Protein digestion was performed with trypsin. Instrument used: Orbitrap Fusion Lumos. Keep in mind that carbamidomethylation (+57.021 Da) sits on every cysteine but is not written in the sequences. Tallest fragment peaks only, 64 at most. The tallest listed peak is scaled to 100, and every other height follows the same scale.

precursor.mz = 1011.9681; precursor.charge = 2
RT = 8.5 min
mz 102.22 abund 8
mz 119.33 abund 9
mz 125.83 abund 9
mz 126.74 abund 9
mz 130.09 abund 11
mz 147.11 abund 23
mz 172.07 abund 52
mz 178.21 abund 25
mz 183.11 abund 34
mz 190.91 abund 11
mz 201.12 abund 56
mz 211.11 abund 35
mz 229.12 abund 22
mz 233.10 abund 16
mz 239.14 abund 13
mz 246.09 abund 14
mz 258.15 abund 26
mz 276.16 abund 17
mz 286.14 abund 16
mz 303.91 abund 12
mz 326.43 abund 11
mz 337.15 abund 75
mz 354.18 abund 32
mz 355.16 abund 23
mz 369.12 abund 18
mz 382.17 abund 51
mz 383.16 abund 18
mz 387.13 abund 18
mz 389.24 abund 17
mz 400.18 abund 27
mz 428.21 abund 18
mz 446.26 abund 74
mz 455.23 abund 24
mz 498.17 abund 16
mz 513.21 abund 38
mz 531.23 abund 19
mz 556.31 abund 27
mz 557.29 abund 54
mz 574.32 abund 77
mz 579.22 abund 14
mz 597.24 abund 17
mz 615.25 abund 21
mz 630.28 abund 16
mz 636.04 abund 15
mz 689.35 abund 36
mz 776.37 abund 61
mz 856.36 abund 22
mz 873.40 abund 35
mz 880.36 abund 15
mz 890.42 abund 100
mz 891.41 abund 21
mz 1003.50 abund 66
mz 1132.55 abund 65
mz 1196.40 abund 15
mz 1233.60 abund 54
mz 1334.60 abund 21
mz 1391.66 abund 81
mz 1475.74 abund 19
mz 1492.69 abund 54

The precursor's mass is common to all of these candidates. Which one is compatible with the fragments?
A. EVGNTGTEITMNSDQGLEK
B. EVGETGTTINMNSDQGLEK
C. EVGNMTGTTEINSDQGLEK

Result: C, EVGNMTGTTEINSDQGLEK.

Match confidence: almost certain, 99%
What each peak is:
y1-17: 130.09
y1: 147.11
int GN: 172.07
a2: 201.12
b2-18: 211.11
b2: 229.12
int MT: 233.10
int NM: 246.09
a3: 258.15
y2: 276.16
b3: 286.14
b4-18: 382.17
b4-17: 383.16
y3: 389.24
b4: 400.18
int QGLE: 428.21
y4: 446.26
b5-18: 513.21
b5: 531.23
y5-18: 556.31
y5-17: 557.29
y5: 574.32
b6-17: 615.25
y6: 689.35
y7: 776.37
y8-17: 873.40
y8: 890.42
y9: 1003.50
y10: 1132.55
y11: 1233.60
b13: 1334.60
y13: 1391.66
y14: 1492.69